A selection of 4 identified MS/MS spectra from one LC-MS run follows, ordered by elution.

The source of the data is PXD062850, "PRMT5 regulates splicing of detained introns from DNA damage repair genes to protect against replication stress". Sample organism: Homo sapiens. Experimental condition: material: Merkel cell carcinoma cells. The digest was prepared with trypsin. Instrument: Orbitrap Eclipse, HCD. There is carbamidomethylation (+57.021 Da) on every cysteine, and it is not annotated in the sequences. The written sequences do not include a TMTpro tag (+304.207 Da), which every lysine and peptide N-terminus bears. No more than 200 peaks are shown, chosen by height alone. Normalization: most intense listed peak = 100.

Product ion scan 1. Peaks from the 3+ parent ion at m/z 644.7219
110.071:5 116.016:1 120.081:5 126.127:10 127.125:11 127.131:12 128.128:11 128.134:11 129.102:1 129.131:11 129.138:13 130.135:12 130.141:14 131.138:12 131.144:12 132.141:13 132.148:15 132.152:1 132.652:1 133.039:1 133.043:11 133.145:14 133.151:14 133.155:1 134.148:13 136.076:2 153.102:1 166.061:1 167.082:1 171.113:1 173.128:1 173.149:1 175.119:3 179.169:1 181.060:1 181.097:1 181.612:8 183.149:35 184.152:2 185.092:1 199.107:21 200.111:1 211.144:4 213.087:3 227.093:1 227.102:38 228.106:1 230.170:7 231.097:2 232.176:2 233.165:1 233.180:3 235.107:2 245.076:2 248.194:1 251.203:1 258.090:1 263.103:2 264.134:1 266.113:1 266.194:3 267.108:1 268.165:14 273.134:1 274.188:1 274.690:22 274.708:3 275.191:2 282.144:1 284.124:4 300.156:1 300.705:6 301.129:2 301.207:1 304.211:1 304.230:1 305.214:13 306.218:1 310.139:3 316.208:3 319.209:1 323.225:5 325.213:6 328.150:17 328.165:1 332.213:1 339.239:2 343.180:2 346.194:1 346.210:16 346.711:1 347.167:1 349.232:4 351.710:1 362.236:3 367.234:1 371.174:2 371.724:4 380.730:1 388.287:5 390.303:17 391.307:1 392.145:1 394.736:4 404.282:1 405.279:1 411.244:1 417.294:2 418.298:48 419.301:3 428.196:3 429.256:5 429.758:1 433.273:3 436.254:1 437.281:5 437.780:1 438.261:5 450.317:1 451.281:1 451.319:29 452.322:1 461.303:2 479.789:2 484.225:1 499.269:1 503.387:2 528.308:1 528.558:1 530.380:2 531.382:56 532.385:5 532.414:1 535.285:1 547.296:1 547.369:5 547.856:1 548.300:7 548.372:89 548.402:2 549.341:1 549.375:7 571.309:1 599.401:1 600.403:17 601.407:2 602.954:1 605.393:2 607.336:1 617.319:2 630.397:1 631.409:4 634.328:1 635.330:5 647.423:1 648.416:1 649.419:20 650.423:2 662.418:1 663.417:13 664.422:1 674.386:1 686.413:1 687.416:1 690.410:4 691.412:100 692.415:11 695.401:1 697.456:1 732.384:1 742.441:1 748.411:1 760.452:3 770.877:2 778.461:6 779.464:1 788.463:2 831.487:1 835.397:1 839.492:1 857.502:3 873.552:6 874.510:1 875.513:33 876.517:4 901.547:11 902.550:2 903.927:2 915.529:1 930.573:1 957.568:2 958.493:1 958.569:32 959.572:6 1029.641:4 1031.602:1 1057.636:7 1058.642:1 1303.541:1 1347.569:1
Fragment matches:
  451.319 y1 +K
  548.372 y2 +P
  274.690 y2^2+
  649.419 y3 +T
  325.213 y3^2+
  778.461 y4 +E
  875.513 y5 +P
  438.261 y5^2+
  1031.602 y7 +GV
  418.298 b1 +I
  531.382 b2 +I
  691.412 b3 +C
  788.463 b4 +P
  901.547 b5 +I
  958.569 b6 +G
  1057.636 b7 +V
  631.409 y3-18
  316.208 y3-18^2+
  760.452 y4-18
  380.730 y4-18^2+
  857.502 y5-18
  429.256 y5-18^2+
  390.303 a1
  503.387 a2
  663.417 a3
  873.552 a5
  930.573 a6
  1029.641 a7
  171.113 int IG
  181.097 int TP-18
  183.149 int PI-28
  199.107 int TP
  211.144 int PI
  213.087 int ET-18
  227.102 int PE
  231.097 int ET
  258.090 int CP
  268.165 int PIG
  310.139 int PET-18
  328.150 int PET
  367.234 int PIGV
  371.174 int ICP
  428.196 int CPIG
  133.043 Imm-C(cam)
  305.214 cleaved tag
  126.127 reporter ion
  127.125 reporter ion
  127.131 reporter ion
  128.128 reporter ion
  128.134 reporter ion
  129.131 reporter ion
  129.138 reporter ion
  130.135 reporter ion
  130.141 reporter ion
  131.138 reporter ion
  131.144 reporter ion
  132.141 reporter ion
  132.148 reporter ion
  132.152 reporter ion
  133.145 reporter ion
  133.151 reporter ion
  133.155 reporter ion
  134.148 reporter ion
  184.152 int PI-28 isotope
  200.111 int TP isotope
  228.106 int PE isotope
  275.191 y2^2+ isotope
  306.218 cleaved tag isotope
  391.307 a1 isotope
  419.301 b1 isotope
  429.758 y5-18^2+ isotope
  452.322 y1 isotope
  532.385 b2 isotope
  549.375 y2 isotope
  650.423 y3 isotope
  664.422 a3 isotope
  692.415 b3 isotope
  779.464 y4 isotope
  876.517 y5 isotope
  902.550 b5 isotope
  959.572 b6 isotope
  1058.642 b7 isotope
Possible identities:
1. IICPIGVPETPK	99%
PTMs: only the fixed ones | Precursor mass error: +1.4 ppm | Bonds covered: 11 of 11 | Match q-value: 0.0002 | From protein: Nucleosome-remodeling factor subunit BPTF (BPTF, Q12830) | Organism: Homo sapiens | Order taken from the database: none

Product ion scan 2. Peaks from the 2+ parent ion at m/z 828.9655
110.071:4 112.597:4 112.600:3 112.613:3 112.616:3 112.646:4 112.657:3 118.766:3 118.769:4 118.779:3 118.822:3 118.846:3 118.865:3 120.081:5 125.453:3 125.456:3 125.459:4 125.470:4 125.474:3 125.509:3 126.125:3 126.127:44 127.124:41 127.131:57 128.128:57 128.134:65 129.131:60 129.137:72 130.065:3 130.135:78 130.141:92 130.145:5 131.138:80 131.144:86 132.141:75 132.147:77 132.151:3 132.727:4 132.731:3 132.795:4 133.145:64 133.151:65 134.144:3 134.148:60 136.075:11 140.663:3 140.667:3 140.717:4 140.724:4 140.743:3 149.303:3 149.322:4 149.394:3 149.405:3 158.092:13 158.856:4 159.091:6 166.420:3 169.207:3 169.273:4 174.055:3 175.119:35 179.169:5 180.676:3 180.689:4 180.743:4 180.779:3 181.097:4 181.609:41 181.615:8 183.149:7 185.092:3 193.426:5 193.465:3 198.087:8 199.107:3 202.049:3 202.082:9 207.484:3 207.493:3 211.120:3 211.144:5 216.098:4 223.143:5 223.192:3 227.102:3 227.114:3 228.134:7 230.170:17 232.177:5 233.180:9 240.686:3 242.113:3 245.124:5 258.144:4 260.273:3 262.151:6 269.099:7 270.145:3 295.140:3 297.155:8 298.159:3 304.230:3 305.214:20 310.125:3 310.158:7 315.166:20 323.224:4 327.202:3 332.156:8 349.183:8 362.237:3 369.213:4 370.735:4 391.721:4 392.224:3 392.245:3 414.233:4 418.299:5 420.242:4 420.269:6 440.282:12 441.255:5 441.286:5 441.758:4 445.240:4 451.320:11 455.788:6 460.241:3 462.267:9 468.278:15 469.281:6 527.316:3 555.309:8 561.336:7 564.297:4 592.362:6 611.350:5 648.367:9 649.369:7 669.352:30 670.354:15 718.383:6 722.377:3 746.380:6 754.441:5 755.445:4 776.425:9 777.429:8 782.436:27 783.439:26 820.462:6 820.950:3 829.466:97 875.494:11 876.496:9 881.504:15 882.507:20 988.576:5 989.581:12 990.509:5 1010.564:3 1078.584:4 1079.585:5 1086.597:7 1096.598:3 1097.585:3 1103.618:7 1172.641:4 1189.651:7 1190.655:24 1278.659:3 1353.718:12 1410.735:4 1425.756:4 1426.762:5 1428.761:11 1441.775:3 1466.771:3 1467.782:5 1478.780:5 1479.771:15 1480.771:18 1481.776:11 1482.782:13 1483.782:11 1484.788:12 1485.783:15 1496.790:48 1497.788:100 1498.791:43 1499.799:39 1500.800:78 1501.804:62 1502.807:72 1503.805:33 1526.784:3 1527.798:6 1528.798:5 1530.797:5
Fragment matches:
  175.119 y1 +R
  262.151 y2 +S
  349.183 y3 +S
  462.267 y4 +L
  561.336 y5 +V
  648.367 y6 +S
  776.425 y7 +Q
  875.494 y8 +V
  988.576 y9 +L
  1189.651 y11 +SN
  468.278 b1 +Y
  555.309 b2 +S
  669.352 b3 +N
  782.436 b4 +L
  881.504 b5 +V
  1096.598 b7 +QS
  158.092 y1-17
  245.124 y2-17
  332.156 y3-17
  445.240 y4-17
  1078.584 b7-18
  440.282 a1
  527.316 a2
  754.441 a4
  297.155 int SNL-18
  315.166 int SNL
  327.202 int NLV
  414.233 int SNLV
  136.075 Imm-Y
  305.214 cleaved tag
  126.125 reporter ion
  126.127 reporter ion
  127.124 reporter ion
  127.131 reporter ion
  128.128 reporter ion
  128.134 reporter ion
  129.131 reporter ion
  129.137 reporter ion
  130.135 reporter ion
  130.141 reporter ion
  130.145 reporter ion
  131.138 reporter ion
  131.144 reporter ion
  132.141 reporter ion
  132.147 reporter ion
  132.151 reporter ion
  133.145 reporter ion
  133.151 reporter ion
  134.144 reporter ion
  134.148 reporter ion
  298.159 int SNL-18 isotope
  441.286 a1 isotope
  469.281 b1 isotope
  649.369 y6 isotope
  670.354 b3 isotope
  755.445 a4 isotope
  777.429 y7 isotope
  783.439 b4 isotope
  876.496 y8 isotope
Possible identities:
1. YSNLVQSVLSSR	99%
PTMs: only the fixed ones | Precursor mass error: -0.2 ppm | Bonds covered: 11 of 11 | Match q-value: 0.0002 | From protein: Mitochondrial genome maintenance exonuclease 1 (MGME1, Q9BQP7) | Organism: Homo sapiens | Order taken from the database: none

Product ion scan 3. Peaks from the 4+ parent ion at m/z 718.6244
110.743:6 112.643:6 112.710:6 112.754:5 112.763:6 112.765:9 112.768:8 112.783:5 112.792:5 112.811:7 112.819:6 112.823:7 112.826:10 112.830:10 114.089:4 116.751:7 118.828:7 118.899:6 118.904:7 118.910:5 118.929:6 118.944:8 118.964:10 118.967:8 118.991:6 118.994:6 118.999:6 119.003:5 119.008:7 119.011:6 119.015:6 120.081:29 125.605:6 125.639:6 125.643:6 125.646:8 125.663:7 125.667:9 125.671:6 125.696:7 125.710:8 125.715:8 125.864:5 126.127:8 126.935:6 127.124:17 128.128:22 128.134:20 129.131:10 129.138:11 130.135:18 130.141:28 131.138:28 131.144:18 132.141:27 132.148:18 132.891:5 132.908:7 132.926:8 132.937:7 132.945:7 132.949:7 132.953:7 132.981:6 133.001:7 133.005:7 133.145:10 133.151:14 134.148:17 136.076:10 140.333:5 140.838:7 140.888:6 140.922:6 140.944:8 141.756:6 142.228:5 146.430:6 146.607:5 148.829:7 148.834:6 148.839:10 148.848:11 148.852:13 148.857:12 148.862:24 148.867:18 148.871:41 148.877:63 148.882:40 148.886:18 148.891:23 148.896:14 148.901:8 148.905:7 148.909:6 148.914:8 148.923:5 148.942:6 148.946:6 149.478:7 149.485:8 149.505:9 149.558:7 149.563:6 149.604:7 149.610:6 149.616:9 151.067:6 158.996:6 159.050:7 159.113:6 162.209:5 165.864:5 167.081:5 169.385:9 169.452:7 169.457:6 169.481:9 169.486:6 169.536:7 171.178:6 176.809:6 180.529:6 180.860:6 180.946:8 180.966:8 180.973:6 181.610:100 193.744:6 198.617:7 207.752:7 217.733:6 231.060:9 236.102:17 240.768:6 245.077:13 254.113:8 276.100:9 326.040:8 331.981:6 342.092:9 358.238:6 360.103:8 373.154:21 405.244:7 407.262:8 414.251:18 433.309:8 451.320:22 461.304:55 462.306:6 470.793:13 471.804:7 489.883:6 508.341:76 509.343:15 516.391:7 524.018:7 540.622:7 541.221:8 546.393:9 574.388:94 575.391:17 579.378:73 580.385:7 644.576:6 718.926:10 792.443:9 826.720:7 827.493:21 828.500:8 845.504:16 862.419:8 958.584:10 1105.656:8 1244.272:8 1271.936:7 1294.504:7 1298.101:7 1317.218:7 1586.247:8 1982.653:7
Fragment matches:
  451.320 y1 +K
  508.341 y2 +G
  579.378 y3 +A
  461.304 b2 +GV
  574.388 b3 +I
  845.504 b6 +PSS
  958.584 b7 +L
  1105.656 b8 +F
  827.493 b6-18
  433.309 a2
  546.393 a3
  342.092 int DDE-18
  360.103 int DDE
  120.081 Imm-F
  126.127 reporter ion
  127.124 reporter ion
  128.128 reporter ion
  128.134 reporter ion
  129.131 reporter ion
  129.138 reporter ion
  130.135 reporter ion
  130.141 reporter ion
  131.138 reporter ion
  131.144 reporter ion
  132.141 reporter ion
  132.148 reporter ion
  133.145 reporter ion
  133.151 reporter ion
  134.148 reporter ion
  462.306 b2 isotope
  509.343 y2 isotope
  575.391 b3 isotope
  580.385 y3 isotope
  828.500 b6-18 isotope
Possible identities:
1. GVIPSSLFLQDDEDDDELAGK	90%
PTMs: only the fixed ones | Precursor mass error: +0.1 ppm | Bonds covered: 8 of 20 | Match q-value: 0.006 | From protein: Wolframin (WFS1, O76024) | Organism: Homo sapiens | Order taken from the database: G1-V2, P4-S6, L9-L18

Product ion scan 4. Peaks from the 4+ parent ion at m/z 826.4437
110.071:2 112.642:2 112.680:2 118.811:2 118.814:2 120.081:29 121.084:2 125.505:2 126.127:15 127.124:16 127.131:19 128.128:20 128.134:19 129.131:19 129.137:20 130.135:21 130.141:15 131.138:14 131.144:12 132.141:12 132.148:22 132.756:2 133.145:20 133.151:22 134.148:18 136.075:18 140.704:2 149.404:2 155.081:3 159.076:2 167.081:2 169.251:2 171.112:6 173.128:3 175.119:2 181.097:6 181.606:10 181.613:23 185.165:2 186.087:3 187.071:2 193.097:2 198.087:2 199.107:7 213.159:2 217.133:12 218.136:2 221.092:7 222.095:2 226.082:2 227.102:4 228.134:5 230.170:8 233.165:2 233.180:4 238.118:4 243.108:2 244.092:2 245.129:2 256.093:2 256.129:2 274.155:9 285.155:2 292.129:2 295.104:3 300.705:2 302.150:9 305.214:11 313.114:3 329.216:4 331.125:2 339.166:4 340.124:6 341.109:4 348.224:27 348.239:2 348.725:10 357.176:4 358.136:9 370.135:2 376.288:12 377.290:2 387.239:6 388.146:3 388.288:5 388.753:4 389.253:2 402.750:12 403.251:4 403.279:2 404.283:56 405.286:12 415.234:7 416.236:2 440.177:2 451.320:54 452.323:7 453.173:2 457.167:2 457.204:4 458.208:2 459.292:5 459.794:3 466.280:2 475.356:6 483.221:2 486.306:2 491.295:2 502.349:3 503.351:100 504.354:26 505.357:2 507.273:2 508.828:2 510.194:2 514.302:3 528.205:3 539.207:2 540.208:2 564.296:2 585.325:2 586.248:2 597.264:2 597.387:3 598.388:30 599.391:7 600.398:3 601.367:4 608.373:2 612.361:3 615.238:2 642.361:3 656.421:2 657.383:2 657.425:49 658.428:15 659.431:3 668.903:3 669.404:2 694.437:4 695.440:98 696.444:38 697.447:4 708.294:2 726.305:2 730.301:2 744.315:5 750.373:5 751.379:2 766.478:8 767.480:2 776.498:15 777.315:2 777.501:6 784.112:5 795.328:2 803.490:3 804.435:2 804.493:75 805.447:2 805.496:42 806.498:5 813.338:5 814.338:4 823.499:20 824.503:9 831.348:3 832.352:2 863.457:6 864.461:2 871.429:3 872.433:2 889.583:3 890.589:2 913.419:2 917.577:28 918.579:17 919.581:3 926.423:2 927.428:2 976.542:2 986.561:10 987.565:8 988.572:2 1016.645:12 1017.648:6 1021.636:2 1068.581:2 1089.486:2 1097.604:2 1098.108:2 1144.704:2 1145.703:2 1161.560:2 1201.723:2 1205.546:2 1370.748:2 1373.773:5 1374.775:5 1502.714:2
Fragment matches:
  451.320 y1 +K
  598.388 y2 +F
  695.440 y3 +P
  348.224 y3^2+
  766.478 y4 +A
  823.499 y5 +G
  986.561 y6 +Y
  404.283 b1 +V
  503.351 b2 +V
  657.425 b4 +PG
  804.493 b5 +F
  917.577 b6 +I
  1016.645 b7 +V
  1144.704 b8 +Q
  1201.723 b9 +G
  1373.773 b11 +GD
  585.325 y8-17^2+
  376.288 a1
  475.356 a2
  776.498 a5
  889.583 a6
  155.081 int PG
  159.076 int TG
  171.112 int PT-28
  181.097 int PT-18
  185.165 int IV-28
  186.087 int QG
  187.071 int GE
  193.097 int YG-28
  199.107 int PT
  213.159 int IV
  217.133 int PF-28
  221.092 int YG
  226.082 int GGE-18
  228.134 int VQ
  238.118 int PTG-18
  243.108 int QGG
  244.092 int GGE
  245.129 int PF
  256.129 int PTG
  285.155 int VQG
  292.129 int YGA
  302.150 int PGF
  331.125 int SGGE
  357.176 int PTGT
  358.136 int QGGD
  415.234 int PGFI
  514.302 int PGFIV
  642.361 int PGFIVQ
  120.081 Imm-F
  136.075 Imm-Y
  305.214 cleaved tag
  126.127 reporter ion
  127.124 reporter ion
  127.131 reporter ion
  128.128 reporter ion
  128.134 reporter ion
  129.131 reporter ion
  129.137 reporter ion
  130.135 reporter ion
  130.141 reporter ion
  131.138 reporter ion
  131.144 reporter ion
  132.141 reporter ion
  132.148 reporter ion
  133.145 reporter ion
  133.151 reporter ion
  134.148 reporter ion
  121.084 Imm-F isotope
  218.136 int PF-28 isotope
  222.095 int YG isotope
  348.725 y3^2+ isotope
  377.290 a1 isotope
  405.286 b1 isotope
  416.236 int PGFI isotope
  452.323 y1 isotope
  504.354 b2 isotope
  505.357 b2 2nd isotope
  599.391 y2 isotope
  600.398 y2 2nd isotope
  658.428 b4 isotope
  659.431 b4 2nd isotope
  696.444 y3 isotope
  697.447 y3 2nd isotope
  767.480 y4 isotope
  777.501 a5 isotope
  805.496 b5 isotope
  806.498 b5 2nd isotope
  824.503 y5 isotope
  890.589 a6 isotope
  918.579 b6 isotope
  919.581 b6 2nd isotope
  987.565 y6 isotope
  988.572 y6 2nd isotope
  1017.648 b7 isotope
  1145.703 b8 isotope
  1374.775 b11 isotope
Possible identities:
1. VVPGFIVQGGDPTGTGSGGESIYGAPFK	90%
PTMs: only the fixed ones | Precursor mass error: -0.7 ppm | Bonds covered: 15 of 27 | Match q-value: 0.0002 | From protein: Spliceosome-associated protein CWC27 homolog (CWC27, Q6UX04) | Organism: Homo sapiens | Order taken from the database: P3-G4, G10-D11, P12-I22